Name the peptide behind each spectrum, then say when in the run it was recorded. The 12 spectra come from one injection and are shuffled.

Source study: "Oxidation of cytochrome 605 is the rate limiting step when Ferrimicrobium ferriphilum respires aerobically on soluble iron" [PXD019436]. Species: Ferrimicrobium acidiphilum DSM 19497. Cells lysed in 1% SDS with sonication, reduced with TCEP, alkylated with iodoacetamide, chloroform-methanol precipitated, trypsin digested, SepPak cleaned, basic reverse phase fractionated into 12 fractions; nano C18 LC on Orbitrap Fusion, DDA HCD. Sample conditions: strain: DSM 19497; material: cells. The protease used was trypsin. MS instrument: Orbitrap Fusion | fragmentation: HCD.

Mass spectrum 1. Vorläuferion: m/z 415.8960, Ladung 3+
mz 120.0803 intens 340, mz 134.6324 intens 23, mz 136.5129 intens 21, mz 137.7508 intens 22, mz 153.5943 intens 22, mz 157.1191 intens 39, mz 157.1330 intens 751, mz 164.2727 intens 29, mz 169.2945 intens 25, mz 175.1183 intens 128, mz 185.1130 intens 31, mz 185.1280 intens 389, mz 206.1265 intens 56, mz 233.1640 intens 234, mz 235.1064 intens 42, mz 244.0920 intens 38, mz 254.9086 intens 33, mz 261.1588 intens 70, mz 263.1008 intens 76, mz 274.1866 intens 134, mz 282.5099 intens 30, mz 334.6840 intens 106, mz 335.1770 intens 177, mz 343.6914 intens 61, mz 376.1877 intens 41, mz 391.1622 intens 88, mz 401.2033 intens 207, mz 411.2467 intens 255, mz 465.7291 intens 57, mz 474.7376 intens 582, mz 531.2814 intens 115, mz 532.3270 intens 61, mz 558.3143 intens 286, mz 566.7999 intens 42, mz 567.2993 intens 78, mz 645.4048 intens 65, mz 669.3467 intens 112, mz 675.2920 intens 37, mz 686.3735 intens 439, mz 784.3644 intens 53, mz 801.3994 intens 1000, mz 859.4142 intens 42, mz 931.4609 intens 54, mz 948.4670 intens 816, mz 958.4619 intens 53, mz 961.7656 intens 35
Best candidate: LAIFDQFHVR (99%)
Assigned peaks: 175.1183 is y1; 274.1866 is y2; 411.2467 is y3; 206.1265 is y3++; 558.3143 is y4; 686.3735 is y5; 343.6914 is y5++; 801.3994 is y6; 401.2033 is y6++; 948.4670 is y7; 474.7376 is y7++; 531.2814 is y8++; 566.7999 is y9++; 185.1280 is b2; 669.3467 is y5-NH3; 335.1770 is y5-NH3++; 784.3644 is y6-NH3; 465.7291 is y7-H2O++; 157.1330 is a2; 233.1640 is internal-IF-CO; 235.1064 is internal-FD-CO; 244.0920 is internal-DQ; 261.1588 is internal-IF; 263.1008 is internal-FD; 376.1877 is internal-IFD; 391.1622 is internal-FDQ; 120.0803 is imm(F)
Elution time: 37.9 minutes

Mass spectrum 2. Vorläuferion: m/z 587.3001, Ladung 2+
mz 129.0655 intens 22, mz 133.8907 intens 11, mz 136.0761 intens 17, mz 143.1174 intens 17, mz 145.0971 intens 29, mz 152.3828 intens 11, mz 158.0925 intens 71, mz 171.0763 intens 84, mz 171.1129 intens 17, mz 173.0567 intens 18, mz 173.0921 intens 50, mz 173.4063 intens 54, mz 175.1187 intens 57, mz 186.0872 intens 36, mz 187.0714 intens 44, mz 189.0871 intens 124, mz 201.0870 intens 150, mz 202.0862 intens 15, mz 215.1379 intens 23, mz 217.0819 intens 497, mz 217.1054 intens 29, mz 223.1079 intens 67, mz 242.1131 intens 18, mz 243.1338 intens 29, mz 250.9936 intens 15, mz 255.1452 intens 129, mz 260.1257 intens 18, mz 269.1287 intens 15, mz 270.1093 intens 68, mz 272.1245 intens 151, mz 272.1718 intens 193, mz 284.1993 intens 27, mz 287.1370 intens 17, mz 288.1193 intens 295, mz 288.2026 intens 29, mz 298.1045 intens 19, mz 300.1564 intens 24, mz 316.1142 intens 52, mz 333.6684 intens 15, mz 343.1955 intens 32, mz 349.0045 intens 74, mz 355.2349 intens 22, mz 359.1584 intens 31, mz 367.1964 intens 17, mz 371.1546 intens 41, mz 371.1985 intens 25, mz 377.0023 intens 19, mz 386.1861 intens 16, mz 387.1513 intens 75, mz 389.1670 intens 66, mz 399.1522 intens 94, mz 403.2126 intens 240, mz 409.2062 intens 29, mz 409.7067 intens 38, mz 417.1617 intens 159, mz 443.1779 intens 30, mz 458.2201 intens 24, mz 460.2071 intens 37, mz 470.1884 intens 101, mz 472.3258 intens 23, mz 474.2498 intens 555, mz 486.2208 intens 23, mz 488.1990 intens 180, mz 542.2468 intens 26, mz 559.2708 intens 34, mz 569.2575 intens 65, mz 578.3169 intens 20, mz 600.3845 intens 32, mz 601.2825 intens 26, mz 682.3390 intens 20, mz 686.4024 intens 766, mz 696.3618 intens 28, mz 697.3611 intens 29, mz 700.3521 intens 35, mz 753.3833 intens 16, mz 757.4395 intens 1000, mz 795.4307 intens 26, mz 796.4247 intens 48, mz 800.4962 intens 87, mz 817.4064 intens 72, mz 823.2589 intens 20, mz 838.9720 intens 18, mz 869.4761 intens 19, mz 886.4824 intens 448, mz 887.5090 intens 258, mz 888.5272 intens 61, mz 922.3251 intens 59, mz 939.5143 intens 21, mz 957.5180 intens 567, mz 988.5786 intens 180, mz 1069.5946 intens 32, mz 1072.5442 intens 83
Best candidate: TDAEAVLAMPR (99%)
Assigned peaks: 175.1187 is y1; 272.1718 is y2; 403.2126 is y3; 474.2498 is y4; 686.4024 is y6; 757.4395 is y7; 886.4824 is y8; 957.5180 is y9; 1072.5442 is y10; 217.0819 is b2; 288.1193 is b3; 417.1617 is b4; 488.1990 is b5; 700.3521 is b7; 158.0925 is y1-NH3; 255.1452 is y2-NH3; 386.1861 is y3-NH3; 939.5143 is y9-H2O; 270.1093 is b3-H2O; 399.1522 is b4-H2O; 470.1884 is b5-H2O; 569.2575 is b6-H2O; 682.3390 is b7-H2O; 753.3833 is b8-H2O; 189.0871 is a2; 260.1257 is a3; 389.1670 is a4; 460.2071 is a5; 143.1174 is internal-AV-CO; 171.1129 is internal-AV; 173.0921 is internal-AE-CO; 187.0714 is internal-DA; 201.0870 is internal-AE; 272.1245 is internal-AEA; 284.1993 is internal-AVL; 298.1045 is internal-DAE-H2O; 300.1564 is internal-EAV; 316.1142 is internal-DAE; 355.2349 is internal-AVLA; 387.1513 is internal-DAEA
Probably mixed in: NATSLSQLALR, charge 2, m/z 587.33; its peaks: 186.0872 is b2; 287.1370 is b3; 288.2026 is y2; 472.3258 is y4; 600.3845 is y5; 800.4962 is y7; 988.5786 is y9
Elution time: 30.4 minutes

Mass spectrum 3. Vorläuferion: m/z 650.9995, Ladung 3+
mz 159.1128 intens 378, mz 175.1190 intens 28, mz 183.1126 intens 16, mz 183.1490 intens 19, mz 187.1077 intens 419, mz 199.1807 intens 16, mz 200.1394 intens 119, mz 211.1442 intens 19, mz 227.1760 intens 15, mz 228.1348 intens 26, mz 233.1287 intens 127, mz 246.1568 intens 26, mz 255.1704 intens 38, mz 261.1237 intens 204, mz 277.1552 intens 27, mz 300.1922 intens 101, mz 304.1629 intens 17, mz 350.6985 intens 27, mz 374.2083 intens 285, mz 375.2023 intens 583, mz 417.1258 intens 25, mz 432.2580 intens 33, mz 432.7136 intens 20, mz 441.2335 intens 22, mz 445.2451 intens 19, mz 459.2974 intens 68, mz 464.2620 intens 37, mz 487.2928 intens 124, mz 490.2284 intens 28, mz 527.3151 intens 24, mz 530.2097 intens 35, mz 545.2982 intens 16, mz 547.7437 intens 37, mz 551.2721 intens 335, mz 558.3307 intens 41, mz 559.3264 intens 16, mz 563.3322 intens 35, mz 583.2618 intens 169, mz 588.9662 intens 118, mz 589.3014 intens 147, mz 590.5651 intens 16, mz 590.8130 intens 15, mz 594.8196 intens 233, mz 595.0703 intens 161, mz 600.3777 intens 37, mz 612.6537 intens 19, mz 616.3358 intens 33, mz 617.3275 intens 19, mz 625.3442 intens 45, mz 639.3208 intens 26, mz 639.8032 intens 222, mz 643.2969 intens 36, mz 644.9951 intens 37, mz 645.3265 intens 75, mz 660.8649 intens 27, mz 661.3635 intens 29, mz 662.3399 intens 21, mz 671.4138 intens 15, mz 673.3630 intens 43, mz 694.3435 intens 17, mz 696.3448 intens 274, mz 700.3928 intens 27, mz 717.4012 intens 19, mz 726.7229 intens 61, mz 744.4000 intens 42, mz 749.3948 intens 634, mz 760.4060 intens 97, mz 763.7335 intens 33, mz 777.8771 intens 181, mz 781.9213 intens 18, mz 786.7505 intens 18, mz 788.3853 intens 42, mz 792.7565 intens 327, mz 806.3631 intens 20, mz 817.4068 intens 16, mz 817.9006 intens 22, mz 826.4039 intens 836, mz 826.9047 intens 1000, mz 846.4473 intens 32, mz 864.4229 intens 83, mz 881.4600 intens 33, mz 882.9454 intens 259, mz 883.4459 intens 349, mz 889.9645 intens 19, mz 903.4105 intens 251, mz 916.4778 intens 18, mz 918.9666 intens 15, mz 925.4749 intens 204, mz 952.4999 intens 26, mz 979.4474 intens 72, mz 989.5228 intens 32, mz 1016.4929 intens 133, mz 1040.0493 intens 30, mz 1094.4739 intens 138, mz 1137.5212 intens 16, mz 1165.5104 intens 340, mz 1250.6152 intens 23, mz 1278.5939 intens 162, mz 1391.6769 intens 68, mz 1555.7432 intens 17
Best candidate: SVLPYLIADDDPGYKER (99%)
Assigned peaks: 175.1190 is y1; 304.1629 is y2; 432.2580 is y3; 749.3948 is y6; 375.2023 is y6++; 864.4229 is y7; 432.7136 is y7++; 979.4474 is y8; 490.2284 is y8++; 1094.4739 is y9; 547.7437 is y9++; 1165.5104 is y10; 583.2618 is y10++; 1278.5939 is y11; 639.8032 is y11++; 1391.6769 is y12; 696.3448 is y12++; 777.8771 is y13++; 826.4039 is y14++; 551.2721 is y14+++; 882.9454 is y15++; 588.9662 is y15+++; 187.1077 is b2; 300.1922 is b3; 817.4068 is y14-H2O++; 159.1128 is a2; 644.9951 is parent-H2O+++; 645.3265 is parent-NH3+++; 183.1490 is internal-LP-CO; 199.1807 is internal-LI-CO; 211.1442 is internal-LP; 227.1760 is internal-LI; 233.1287 is internal-PY-CO; 261.1237 is internal-PY; 277.1552 is internal-YL; 374.2083 is internal-LPY; 417.1258 is internal-ADDD; 487.2928 is internal-LPYL; 558.3307 is internal-PYLIA; 589.3014 is y15+++ isotope; 826.9047 is y14++ isotope; 883.4459 is y15++ isotope
Elution time: 33.4 minutes

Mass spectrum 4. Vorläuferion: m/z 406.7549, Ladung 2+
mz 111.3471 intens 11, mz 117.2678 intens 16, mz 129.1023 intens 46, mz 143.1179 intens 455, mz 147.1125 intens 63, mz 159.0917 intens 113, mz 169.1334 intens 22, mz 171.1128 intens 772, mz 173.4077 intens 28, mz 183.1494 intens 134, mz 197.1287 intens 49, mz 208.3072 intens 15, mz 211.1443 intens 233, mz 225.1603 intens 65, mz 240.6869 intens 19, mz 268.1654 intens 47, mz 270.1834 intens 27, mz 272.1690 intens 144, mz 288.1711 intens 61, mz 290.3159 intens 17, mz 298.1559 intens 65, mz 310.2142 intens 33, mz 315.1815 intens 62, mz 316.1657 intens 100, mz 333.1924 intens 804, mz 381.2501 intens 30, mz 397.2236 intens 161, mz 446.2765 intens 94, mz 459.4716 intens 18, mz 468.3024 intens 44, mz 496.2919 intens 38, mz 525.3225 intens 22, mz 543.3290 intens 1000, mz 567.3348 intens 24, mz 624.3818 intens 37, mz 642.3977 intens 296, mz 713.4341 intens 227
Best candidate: VAVPIWK (99%)
Assigned peaks: 147.1125 is y1; 333.1924 is y2; 446.2765 is y3; 543.3290 is y4; 272.1690 is y4++; 642.3977 is y5; 713.4341 is y6; 171.1128 is b2; 270.1834 is b3; 129.1023 is y1-H2O; 315.1815 is y2-H2O; 316.1657 is y2-NH3; 525.3225 is y4-H2O; 143.1179 is a2; 169.1334 is internal-VP-CO; 183.1494 is internal-PI-CO; 197.1287 is internal-VP; 211.1443 is internal-PI; 268.1654 is internal-AVP; 310.2142 is internal-VPI; 381.2501 is internal-AVPI; 397.2236 is internal-PIW; 496.2919 is internal-VPIW; 159.0917 is imm(W)
Elution time: 29.9 minutes

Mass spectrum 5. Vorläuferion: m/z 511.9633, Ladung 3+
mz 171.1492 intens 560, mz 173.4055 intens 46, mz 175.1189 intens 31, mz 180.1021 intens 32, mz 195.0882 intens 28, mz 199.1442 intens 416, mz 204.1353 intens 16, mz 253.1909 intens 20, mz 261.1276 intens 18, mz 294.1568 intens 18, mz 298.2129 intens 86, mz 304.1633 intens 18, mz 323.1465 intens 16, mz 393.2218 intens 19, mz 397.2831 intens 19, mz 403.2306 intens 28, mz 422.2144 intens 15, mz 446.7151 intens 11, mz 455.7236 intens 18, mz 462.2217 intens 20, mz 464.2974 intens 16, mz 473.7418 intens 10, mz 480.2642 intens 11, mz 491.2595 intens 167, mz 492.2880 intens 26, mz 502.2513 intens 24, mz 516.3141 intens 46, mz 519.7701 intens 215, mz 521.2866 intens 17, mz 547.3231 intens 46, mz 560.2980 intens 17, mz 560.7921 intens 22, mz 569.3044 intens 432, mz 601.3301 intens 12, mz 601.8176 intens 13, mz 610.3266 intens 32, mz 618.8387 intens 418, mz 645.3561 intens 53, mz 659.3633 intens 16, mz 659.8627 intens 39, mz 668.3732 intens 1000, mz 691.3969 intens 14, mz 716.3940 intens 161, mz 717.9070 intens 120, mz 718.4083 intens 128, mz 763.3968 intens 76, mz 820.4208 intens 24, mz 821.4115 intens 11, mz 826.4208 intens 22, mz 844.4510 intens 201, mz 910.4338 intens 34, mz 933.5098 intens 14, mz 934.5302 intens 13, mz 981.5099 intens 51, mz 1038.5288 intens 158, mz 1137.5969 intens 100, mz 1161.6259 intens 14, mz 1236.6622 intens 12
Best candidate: VVVVVGHQAELVER (99%)
Assigned peaks: 175.1189 is y1; 304.1633 is y2; 403.2306 is y3; 516.3141 is y4; 645.3561 is y5; 716.3940 is y6; 844.4510 is y7; 981.5099 is y8; 491.2595 is y8++; 1038.5288 is y9; 519.7701 is y9++; 1137.5969 is y10; 569.3044 is y10++; 1236.6622 is y11; 618.8387 is y11++; 668.3732 is y12++; 717.9070 is y13++; 199.1442 is b2; 298.2129 is b3; 397.2831 is b4; 560.2980 is y10-H2O++; 560.7921 is y10-NH3++; 610.3266 is y11-NH3++; 659.3633 is y12-H2O++; 659.8627 is y12-NH3++; 171.1492 is a2; 195.0882 is internal-GH; 294.1568 is internal-VGH; 323.1465 is internal-GHQ; 393.2218 is internal-VVGH; 422.2144 is internal-VGHQ; 718.4083 is y13++ isotope
Elution time: 25.9 minutes

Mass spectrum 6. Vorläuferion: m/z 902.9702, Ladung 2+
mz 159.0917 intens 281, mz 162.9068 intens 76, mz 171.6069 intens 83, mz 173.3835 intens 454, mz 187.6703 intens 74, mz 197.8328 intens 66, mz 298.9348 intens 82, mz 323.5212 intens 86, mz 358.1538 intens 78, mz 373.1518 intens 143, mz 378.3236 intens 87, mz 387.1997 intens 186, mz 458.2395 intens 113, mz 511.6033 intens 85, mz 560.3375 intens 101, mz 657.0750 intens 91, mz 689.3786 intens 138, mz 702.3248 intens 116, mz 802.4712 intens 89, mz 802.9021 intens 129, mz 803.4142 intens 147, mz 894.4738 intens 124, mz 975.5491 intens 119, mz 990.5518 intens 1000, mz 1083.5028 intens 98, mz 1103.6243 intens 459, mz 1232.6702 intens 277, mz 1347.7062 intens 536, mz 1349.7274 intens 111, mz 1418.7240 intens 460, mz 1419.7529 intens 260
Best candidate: SLWADEISTLESALAAK (99%)
Assigned peaks: 560.3375 is y6; 689.3786 is y7; 802.4712 is y8; 990.5518 is y10; 1103.6243 is y11; 1232.6702 is y12; 1347.7062 is y13; 1418.7240 is y14; 802.9021 is y15++; 387.1997 is b3; 458.2395 is b4; 894.4738 is parent-NH3++; 373.1518 is internal-WAD; 159.0917 is imm(W)
Elution time: 62.1 minutes

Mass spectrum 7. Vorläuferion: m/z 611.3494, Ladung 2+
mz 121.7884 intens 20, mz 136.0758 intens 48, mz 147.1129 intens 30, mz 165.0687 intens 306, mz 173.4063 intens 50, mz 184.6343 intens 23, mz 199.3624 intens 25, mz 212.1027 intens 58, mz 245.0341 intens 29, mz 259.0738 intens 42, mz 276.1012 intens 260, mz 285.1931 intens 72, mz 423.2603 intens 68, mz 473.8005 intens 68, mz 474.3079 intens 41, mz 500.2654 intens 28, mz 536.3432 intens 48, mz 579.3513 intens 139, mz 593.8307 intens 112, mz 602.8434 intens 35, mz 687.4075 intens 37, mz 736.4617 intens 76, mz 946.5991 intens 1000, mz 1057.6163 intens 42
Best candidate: M(+15.99)QPLSIIYLK (99%)
Assigned peaks: 147.1129 is y1; 423.2603 is y3; 536.3432 is y4; 736.4617 is y6; 946.5991 is y8; 473.8005 is y8++; 276.1012 is b2; 212.1027 is b2-CH4SO; 259.0738 is b2-NH3; 579.3513 is parent-CH4SO++; 687.4075 is internal-PLSIIY; 136.0758 is imm(Y)
Elution time: 37.8 minutes

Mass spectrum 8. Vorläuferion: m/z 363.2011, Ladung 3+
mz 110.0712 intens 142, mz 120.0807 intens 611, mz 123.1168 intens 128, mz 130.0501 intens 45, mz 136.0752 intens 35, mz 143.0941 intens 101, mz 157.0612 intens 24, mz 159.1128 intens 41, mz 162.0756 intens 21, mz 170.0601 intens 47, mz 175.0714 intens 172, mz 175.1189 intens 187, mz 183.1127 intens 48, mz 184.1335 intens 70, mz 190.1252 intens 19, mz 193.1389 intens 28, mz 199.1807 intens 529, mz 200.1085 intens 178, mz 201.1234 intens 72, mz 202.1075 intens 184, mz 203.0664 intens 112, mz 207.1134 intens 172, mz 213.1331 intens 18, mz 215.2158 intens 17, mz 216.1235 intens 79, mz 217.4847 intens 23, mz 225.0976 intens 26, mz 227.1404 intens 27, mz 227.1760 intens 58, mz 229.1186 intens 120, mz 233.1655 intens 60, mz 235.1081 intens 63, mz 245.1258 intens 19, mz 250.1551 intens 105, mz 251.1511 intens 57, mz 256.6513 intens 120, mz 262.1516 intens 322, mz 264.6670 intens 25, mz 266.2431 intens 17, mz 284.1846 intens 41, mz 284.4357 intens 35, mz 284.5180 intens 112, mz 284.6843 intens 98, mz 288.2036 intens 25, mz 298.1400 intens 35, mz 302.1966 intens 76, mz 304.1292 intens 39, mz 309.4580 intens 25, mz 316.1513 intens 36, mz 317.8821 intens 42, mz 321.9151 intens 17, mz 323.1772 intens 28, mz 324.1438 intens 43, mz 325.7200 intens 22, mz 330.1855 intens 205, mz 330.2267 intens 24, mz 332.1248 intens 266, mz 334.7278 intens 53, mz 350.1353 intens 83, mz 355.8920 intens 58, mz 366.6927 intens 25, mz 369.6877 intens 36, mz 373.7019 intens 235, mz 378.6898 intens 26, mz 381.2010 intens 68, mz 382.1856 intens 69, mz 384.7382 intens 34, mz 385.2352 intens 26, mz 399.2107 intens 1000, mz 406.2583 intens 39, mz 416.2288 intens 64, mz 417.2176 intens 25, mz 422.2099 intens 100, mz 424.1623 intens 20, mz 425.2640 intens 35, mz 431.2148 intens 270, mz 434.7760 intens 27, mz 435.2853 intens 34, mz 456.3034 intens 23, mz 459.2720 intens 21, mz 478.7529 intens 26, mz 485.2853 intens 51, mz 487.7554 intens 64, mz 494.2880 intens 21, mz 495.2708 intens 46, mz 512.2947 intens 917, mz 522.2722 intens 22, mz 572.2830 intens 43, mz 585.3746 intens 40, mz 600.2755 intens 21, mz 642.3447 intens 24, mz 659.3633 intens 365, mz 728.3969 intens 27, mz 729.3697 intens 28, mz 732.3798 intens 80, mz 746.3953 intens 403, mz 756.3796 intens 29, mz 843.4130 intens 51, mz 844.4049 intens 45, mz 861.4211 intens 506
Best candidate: LIDSFLHSR (99%)
Assigned peaks: 175.1189 is y1; 262.1516 is y2; 399.2107 is y3; 200.1085 is y3++; 512.2947 is y4; 256.6513 is y4++; 659.3633 is y5; 330.1855 is y5++; 746.3953 is y6; 373.7019 is y6++; 861.4211 is y7; 431.2148 is y7++; 487.7554 is y8++; 227.1760 is b2; 245.1258 is y2-NH3; 381.2010 is y3-H2O; 382.1856 is y3-NH3; 494.2880 is y4-H2O; 495.2708 is y4-NH3; 729.3697 is y6-NH3; 843.4130 is y7-H2O; 422.2099 is y7-H2O++; 478.7529 is y8-H2O++; 199.1807 is a2; 175.0714 is internal-DS-CO; 201.1234 is internal-ID-CO; 203.0664 is internal-DS; 207.1134 is internal-SF-CO; 225.0976 is internal-HS; 229.1186 is internal-ID; 235.1081 is internal-SF; 251.1511 is internal-LH; 298.1400 is internal-IDS-H2O; 316.1513 is internal-IDS; 332.1248 is internal-DSF-H2O; 350.1353 is internal-DSF; 110.0712 is imm(H); 120.0807 is imm(F)
Elution time: 31.1 minutes

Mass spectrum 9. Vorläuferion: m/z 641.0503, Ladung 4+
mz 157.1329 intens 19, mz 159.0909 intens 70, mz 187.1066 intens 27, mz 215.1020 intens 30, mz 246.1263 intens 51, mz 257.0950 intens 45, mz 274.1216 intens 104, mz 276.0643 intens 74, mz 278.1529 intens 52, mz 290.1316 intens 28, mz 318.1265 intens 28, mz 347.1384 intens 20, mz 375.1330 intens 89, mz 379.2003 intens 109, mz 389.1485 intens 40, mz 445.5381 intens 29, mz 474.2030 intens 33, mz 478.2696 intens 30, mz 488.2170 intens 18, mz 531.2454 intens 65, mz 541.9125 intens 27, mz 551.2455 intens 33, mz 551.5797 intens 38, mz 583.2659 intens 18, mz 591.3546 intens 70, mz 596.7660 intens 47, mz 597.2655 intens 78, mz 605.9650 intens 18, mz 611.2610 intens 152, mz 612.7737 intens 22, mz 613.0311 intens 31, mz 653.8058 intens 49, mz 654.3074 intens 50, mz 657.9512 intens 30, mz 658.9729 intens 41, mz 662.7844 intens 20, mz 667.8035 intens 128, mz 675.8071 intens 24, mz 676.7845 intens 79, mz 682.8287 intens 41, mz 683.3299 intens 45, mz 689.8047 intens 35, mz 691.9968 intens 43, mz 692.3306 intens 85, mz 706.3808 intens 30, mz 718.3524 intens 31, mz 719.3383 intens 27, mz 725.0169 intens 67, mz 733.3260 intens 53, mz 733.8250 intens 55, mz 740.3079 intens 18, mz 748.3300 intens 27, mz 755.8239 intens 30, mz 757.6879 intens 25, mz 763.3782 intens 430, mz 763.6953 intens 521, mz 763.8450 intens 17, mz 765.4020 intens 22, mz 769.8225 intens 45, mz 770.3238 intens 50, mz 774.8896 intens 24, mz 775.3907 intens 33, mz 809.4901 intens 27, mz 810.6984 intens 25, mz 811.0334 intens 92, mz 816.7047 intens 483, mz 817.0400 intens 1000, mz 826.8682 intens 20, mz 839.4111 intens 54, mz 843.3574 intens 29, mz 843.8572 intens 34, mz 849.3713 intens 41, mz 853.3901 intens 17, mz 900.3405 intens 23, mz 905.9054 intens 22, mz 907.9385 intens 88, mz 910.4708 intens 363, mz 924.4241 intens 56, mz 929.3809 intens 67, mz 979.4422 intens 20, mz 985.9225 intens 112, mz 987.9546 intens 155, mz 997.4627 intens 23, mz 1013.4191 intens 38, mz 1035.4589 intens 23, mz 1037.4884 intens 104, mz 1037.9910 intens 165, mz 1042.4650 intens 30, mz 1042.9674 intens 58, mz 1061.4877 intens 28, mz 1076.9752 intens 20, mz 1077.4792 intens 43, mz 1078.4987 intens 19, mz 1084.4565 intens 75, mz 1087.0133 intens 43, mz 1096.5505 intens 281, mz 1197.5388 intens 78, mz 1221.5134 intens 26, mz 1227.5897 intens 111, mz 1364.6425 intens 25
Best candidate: IC(+57.02)DVVC(+57.02)HEIAHMWFGDLVTMK (99%)
Assigned peaks: 278.1529 is y2; 379.2003 is y3; 478.2696 is y4; 591.3546 is y5; 706.3808 is y6; 910.4708 is y8; 1096.5505 is y9; 1227.5897 is y10; 1364.6425 is y11; 682.8287 is y11++; 718.3524 is y12++; 774.8896 is y13++; 839.4111 is y14++; 907.9385 is y15++; 987.9546 is y16++; 658.9729 is y16+++; 1037.4884 is y17++; 691.9968 is y17+++; 725.0169 is y18+++; 816.7047 is y20+++; 274.1216 is b2; 389.1485 is b3; 488.2170 is b4; 1013.4191 is b8; 1197.5388 is b10; 667.8035 is b11++; 445.5381 is b11+++; 733.3260 is b12++; 551.2455 is b13+++; 985.9225 is b16++; 1042.4650 is b17++; 979.4422 is y16-NH3++; 246.1263 is a2; 187.1066 is internal-DV-CO; 215.1020 is internal-DV; 276.0643 is internal-C(+57.02)D; 290.1316 is internal-MW-CO; 318.1265 is internal-MW; 375.1330 is internal-C(+57.02)DV; 474.2030 is internal-C(+57.02)DVV; 159.0909 is imm(W); 551.5797 is b13+++ isotope; 683.3299 is y11++ isotope; 692.3306 is y17+++ isotope; 733.8250 is b12++ isotope; 775.3907 is y13++ isotope; 817.0400 is y20+++ isotope; 1037.9910 is y17++ isotope; 1042.9674 is b17++ isotope
Elution time: 43.4 minutes

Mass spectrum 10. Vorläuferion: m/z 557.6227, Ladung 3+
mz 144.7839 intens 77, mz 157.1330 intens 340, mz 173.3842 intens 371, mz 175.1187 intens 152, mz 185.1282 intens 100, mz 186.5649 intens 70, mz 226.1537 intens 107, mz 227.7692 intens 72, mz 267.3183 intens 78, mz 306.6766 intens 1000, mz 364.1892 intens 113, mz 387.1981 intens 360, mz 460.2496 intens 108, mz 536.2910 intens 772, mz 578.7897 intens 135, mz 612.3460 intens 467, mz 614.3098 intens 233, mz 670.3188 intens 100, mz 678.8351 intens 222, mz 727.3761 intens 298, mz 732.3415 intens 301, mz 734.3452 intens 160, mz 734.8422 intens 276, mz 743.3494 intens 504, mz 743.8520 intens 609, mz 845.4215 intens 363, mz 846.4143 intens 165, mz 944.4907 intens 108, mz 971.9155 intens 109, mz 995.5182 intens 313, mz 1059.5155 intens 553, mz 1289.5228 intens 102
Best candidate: RM(+15.99)IEEGLVDPKPDR (99%)
Assigned peaks: 175.1187 is y1; 387.1981 is y3; 612.3460 is y5; 306.6766 is y5++; 727.3761 is y6; 364.1892 is y6++; 732.3415 is b6; 845.4215 is b7; 944.4907 is b8; 1059.5155 is b9; 578.7897 is b10++; 995.5182 is b9-CH4SO; 536.2910 is parent-CH4SO+++; 226.1537 is internal-PK
Elution time: 23.0 minutes

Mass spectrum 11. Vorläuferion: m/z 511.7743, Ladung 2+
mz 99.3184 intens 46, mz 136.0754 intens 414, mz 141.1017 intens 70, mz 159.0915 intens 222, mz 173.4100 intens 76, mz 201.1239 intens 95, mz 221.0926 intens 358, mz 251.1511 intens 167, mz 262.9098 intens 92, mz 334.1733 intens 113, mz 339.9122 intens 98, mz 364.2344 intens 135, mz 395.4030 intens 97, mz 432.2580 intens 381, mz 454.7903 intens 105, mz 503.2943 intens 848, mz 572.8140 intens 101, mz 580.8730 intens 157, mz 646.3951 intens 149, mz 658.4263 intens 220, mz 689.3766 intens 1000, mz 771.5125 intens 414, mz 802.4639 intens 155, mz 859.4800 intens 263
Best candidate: YGLWATVGR (99%)
Assigned peaks: 432.2580 is y4; 503.2943 is y5; 689.3766 is y6; 802.4639 is y7; 859.4800 is y8; 221.0926 is b2; 334.1733 is b3; 201.1239 is internal-TV; 136.0754 is imm(Y); 159.0915 is imm(W)
Elution time: 35.7 minutes

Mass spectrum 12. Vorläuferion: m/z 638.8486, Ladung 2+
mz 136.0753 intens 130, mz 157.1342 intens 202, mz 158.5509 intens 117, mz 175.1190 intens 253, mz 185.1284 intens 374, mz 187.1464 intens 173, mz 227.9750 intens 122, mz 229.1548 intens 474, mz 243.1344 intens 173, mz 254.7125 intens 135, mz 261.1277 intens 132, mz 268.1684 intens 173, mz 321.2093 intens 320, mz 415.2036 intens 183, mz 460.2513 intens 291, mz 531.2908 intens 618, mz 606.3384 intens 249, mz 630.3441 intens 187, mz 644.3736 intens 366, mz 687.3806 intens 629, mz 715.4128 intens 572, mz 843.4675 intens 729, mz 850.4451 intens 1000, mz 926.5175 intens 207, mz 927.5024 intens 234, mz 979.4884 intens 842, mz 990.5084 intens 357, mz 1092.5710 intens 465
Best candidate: ALLEYGVNELR (99%)
Assigned peaks: 175.1190 is y1; 531.2908 is y4; 687.3806 is y6; 850.4451 is y7; 979.4884 is y8; 1092.5710 is y9; 185.1284 is b2; 157.1342 is a2; 243.1344 is internal-LE; 136.0753 is imm(Y)
Probably mixed in: ATLM(+15.99)QALAGIDR, charge 2, m/z 638.34; its peaks: 460.2513 is y4; 644.3736 is y6; 715.4128 is y7; 843.4675 is y8; 990.5084 is y9
Elution time: 32.7 minutes